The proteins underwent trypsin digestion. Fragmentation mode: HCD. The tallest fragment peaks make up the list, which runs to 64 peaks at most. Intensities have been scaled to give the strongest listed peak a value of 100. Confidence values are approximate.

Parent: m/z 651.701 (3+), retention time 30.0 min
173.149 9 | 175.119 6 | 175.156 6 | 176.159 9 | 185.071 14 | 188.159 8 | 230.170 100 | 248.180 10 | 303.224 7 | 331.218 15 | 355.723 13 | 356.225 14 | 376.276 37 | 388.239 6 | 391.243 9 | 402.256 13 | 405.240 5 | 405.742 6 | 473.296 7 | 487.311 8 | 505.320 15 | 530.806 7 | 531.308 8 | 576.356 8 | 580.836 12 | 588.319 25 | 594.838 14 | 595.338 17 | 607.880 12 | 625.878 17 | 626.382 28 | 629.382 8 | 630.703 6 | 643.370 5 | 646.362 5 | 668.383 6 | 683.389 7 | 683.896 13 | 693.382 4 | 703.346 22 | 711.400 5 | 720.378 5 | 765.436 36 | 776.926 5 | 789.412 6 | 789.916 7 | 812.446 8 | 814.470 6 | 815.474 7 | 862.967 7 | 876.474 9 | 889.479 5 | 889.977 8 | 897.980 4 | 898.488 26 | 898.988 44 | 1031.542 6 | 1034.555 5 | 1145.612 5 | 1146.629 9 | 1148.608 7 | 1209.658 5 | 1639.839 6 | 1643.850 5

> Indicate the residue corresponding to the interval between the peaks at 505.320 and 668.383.
The difference is 163.063, which corresponds to tyrosine (Y), residue mass 163.063.

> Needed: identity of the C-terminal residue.
Lysine, i.e. K.

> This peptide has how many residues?
Length: 11 residues.

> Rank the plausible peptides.
(+229.16)-TAADDK(+229.16)QPYEK(+229.16), 99%

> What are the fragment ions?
{"y1": 376.276, "y2": 505.320, "y3": 668.383, "y4": 765.436, "y6 2+": 625.878, "y7 2+": 683.389, "b1": 331.218, "b2": 402.256, "b3": 473.296, "b4": 588.319, "b5": 703.346, "b6 2+": 530.806, "b7 2+": 594.838, "b8 2+": 643.370, "b10 2+": 789.412, "y2-H2O": 487.311, "y5-NH3": 876.474, "a1": 303.224, "tag ion": 230.170, "b6 2+ M+1": 531.308, "b7 2+ M+1": 595.338, "b10 2+ M+1": 789.916}